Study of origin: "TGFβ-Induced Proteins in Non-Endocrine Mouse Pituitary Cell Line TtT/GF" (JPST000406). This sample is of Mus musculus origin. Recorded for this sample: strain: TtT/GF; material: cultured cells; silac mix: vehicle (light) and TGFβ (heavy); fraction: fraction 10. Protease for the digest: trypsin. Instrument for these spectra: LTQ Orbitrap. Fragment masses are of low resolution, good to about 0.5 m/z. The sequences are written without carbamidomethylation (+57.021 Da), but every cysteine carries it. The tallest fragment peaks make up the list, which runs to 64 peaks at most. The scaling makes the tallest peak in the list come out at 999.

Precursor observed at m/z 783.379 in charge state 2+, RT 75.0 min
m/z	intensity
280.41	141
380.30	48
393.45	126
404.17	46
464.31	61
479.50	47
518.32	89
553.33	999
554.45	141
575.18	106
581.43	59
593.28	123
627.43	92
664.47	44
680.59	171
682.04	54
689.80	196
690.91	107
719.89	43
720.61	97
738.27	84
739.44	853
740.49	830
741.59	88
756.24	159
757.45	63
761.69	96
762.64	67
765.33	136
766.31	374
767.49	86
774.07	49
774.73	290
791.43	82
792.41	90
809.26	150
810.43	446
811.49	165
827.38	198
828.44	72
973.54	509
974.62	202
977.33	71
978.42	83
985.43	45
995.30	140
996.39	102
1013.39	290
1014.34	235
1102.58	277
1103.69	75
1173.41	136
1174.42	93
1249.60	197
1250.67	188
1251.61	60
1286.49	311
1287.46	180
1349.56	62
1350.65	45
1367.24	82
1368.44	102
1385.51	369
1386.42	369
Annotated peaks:
y4: 553.33
y5: 739.44
y6: 810.43
y7: 973.54
y8: 1102.58
y9: 1249.60
y10²⁺: 689.80
b4: 464.31
b5: 593.28
b6: 756.24
b7: 827.38
b8: 1013.39
b9: 1173.41
b10: 1286.49
b11: 1385.51
y6-H2O: 792.41
b5-H2O: 575.18
b6-H2O: 738.27
b7-H2O: 809.26
a8: 985.43
y4+i: 554.45
y6+i: 811.49
b7+i: 828.44
y7+i: 974.62
b8+i: 1014.34
y8+i: 1103.69
b9+i: 1174.42
y9+i: 1250.67
b10+i: 1287.46
b11+i: 1386.42
Peptide candidates:
#1 STQFEYAWCLVR[Label:13C(6)]	0.99
PTMs: a heavy SILAC label on R12 | Elemental formula: C65[13C]6H102N18O20S | Theoretical neutral mass: 1564.7440 Da | Backbone bonds with an ion: 10 of 11 | Source protein: Mitochondrial fission 1 protein (Fis1, Q9CQ92) | Protein's organism: Mus musculus | Neutral mass: 1564.743 Da | Order not shown by the fragments: S1-T2